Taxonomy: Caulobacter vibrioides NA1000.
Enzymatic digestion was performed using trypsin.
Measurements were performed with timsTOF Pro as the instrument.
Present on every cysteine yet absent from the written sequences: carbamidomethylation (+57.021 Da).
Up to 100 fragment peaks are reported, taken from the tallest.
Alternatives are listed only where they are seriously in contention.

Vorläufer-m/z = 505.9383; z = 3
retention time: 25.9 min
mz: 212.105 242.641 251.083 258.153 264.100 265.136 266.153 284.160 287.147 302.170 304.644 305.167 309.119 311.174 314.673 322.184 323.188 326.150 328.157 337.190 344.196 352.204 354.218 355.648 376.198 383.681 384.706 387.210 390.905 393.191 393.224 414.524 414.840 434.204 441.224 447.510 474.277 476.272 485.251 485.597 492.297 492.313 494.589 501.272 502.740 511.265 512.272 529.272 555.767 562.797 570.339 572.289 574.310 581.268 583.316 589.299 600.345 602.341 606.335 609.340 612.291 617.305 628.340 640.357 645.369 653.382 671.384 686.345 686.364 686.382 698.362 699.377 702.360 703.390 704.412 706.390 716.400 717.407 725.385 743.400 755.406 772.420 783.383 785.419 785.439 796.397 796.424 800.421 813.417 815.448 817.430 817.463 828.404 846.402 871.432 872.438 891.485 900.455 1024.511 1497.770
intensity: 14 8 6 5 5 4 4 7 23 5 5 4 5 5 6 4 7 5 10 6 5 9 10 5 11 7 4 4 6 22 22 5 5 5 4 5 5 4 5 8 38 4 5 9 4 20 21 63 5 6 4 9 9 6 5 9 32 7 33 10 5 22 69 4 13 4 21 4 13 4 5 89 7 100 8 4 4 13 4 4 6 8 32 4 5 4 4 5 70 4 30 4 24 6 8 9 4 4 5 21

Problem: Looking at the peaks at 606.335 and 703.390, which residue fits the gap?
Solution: The residue mass of proline (P) is 97.053, which matches the gap of 97.055.

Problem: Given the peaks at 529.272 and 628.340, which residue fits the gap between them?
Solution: Peak-to-peak difference 99.068; matches valine (V), residue mass 99.068.

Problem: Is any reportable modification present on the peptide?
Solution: No modifications to list.

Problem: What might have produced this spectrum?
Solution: TRSPSVANPNVAFR - 0.99

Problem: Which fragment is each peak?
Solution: y2 at 322.18, y3 at 393.22, y4 at 492.30, y5 at 606.34, y6 at 703.39, y6^2+ at 352.20, y7 at 817.43, b2 at 258.15, b5 at 529.27, b5^2+ at 265.14, b6 at 628.34, b6^2+ at 314.67, b7 at 699.38, b8 at 813.42, b10 at 1024.51, y2-NH3 at 305.17, y3-NH3 at 376.20, y5-NH3 at 589.30, y6-NH3 at 686.36, y8-NH3 at 871.43, b3-NH3 at 328.16, b5-H2O at 511.27, b8-NH3 at 796.40, a6 at 600.35, a7 at 671.38, internal-PSV at 284.16, y8-NH3 isotope at 872.44

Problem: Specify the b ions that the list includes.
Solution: b2, b5, b6, b7, b8 and b10.

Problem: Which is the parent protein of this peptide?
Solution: Vitamin B12 receptor (CCNA_01826, A0A0H3C7I0), residues 354 to 367.

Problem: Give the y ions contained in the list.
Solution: y2, y3, y4, y5, y6 and y7.

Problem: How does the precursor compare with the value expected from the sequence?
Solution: The mass error is -1.5 ppm, as the calculated m/z is 505.9391.